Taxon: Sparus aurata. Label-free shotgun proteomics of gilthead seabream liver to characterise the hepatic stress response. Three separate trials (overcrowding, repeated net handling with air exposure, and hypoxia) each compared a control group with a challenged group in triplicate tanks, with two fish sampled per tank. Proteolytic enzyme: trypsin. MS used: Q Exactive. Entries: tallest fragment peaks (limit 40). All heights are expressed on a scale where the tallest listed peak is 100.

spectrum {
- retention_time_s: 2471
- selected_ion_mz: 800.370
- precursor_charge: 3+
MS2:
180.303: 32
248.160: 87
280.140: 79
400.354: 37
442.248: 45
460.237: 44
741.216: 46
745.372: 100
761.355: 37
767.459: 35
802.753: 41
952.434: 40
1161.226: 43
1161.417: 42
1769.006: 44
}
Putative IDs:
1. AAHYETGDHMVSLNQPTSPDTK (60%)
Assigned peaks:
m/z 248.16: y2
m/z 280.14: b3
m/z 460.24: y4
m/z 745.37: y7